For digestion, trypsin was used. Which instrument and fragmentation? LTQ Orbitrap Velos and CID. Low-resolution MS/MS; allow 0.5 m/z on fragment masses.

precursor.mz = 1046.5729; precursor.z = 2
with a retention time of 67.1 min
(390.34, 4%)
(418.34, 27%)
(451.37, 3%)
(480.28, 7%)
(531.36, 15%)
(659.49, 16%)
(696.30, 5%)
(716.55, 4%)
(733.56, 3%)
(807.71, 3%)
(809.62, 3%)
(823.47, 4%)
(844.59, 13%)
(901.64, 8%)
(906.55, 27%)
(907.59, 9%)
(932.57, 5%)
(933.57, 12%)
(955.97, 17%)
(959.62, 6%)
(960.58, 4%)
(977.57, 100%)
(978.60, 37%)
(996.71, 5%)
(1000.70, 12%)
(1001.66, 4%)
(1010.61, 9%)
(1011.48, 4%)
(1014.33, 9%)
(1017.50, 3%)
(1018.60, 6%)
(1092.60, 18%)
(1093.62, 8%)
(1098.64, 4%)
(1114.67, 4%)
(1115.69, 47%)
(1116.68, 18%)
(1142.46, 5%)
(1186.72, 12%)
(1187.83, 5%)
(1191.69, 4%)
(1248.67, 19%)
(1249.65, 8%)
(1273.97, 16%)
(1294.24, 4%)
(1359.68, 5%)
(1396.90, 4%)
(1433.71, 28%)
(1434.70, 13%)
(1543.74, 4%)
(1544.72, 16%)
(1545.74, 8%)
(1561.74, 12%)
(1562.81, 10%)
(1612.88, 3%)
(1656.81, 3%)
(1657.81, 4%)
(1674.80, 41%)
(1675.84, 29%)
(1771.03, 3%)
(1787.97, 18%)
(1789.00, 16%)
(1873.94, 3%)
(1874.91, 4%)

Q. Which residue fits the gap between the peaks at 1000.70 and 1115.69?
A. The interval measures 114.99 and matches aspartate (D), residue mass 115.03.

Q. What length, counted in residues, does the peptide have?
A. The peptide is 17 residues long.

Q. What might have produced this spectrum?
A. (+304.21)-IIQGQGVDAPLSETGFR
Probability correct: 0.99

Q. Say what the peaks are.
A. y9 = 977.57, b8 = 1115.69, y16 = 1674.80, y9 M+1 = 978.60, y16 M+1 = 1675.84, y14 = 1433.71, y8 = 906.55, b1 = 418.34, y12 = 1248.67, y10 = 1092.60, b8 M+1 = 1116.68, y15-NH3 = 1544.72, b3 = 659.49, b2 = 531.36, b5 = 844.59, y14 M+1 = 1434.70, b9 = 1186.72, b7 = 1000.70, y15 = 1561.74, y15 M+1 = 1562.81, y8 M+1 = 907.59, y12 M+1 = 1249.65, y15-NH3 M+1 = 1545.74, b6 = 901.64, y10 M+1 = 1093.62, y4 = 480.28, y9-H2O = 959.62, y6 = 696.30, b9 M+1 = 1187.83, y13-NH3 = 1359.68, b4 = 716.55, b11 = 1396.90, y15-H2O = 1543.74, y16-NH3 = 1657.81, b8-NH3 = 1098.64, a1 = 390.34, b7 M+1 = 1001.66, y11 = 1191.69, b15 = 1771.03, b13 = 1612.88, y16-H2O = 1656.81, y7 = 809.62

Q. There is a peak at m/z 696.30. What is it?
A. The peak at m/z 696.30 belongs to y6, i.e. the last 6 residues (SETGFR), charge 1+.